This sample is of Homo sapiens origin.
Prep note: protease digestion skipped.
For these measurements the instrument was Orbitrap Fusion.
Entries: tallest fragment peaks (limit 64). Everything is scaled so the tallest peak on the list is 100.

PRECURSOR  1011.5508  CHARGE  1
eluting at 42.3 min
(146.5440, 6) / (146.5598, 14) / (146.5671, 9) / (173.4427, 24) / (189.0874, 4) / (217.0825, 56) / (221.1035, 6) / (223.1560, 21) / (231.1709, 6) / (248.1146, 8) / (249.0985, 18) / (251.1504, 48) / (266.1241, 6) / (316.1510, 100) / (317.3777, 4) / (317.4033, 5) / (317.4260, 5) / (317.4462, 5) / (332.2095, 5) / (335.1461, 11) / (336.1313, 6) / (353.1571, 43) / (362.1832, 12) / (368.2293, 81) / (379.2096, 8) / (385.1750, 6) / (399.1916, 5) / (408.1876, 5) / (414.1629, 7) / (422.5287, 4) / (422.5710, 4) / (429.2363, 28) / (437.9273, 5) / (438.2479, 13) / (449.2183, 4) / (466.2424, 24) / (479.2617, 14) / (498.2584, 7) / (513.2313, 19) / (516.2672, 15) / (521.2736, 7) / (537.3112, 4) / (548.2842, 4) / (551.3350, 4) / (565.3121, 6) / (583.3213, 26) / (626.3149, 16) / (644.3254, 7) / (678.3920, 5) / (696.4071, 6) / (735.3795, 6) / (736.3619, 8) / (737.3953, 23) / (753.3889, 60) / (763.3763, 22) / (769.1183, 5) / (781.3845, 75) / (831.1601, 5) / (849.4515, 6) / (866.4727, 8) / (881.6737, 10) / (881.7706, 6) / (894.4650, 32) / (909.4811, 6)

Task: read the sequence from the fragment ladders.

The precursor is at m/z 1011.5508, its charge is 1+, and its neutral mass is 1010.544 Da.

The y-ion series, read from the C-terminus, with a start of 19.018 (water plus a proton):
y2 231.1709: +212.1531 = possibly L/I + V
y3 368.2293: +137.0584 = H
y5 583.3213: +215.0920 = possibly N + T, or Q + S
y6 696.4071: +113.0858 = L/I
Step from the final y ion to the whole peptide (MH+): 315.14 = a gap, not read here

b fragments, read from the N-terminus, starting with one proton (1.007):
b2 217.0825: +216.0752 = possibly C + L/I, or D + T, or E + S
b3 316.1510: +99.0685 = V
b4 429.2363: +113.0853 = L/I
b5 516.2672: +87.0309 = S
b6 644.3254: +128.0582 = Q
b7 781.3845: +137.0591 = H
b8 894.4650: +113.0805 = L/I
From: last b ion; to: whole peptide (MH+ - H2O); difference: 99.08 = V

Together the steps give [216.0752]VLSQHLV, with each open stretch written as its mass. Leu and Ile weigh the same, so both are written L.

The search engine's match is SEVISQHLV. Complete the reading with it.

216.0752: SE, 216.075 by calculation
The whole peptide comes to 1010.540 Da, against 1010.544 measured.

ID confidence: 99%
Matched peaks: b3 316.1510; y3 368.2293; b7 781.3845; a7 753.3889; b2 217.0825; HL internal 251.1504; SQH internal 353.1571; b8 894.4650; b4 429.2363; y5 583.3213; ISQH internal 466.2424; b7-H2O 763.3763; HL-CO internal 223.1560; b6-H2O 626.3149; b5 516.2672; y4-NH3 479.2617; SQH-H2O internal 335.1461; a8 866.4727; QHL internal 379.2096; b6 644.3254; b5-H2O 498.2584; y6 696.4071; QH internal 266.1241; y2 231.1709; y5-H2O 565.3121; y6-H2O 678.3920; a2 189.0874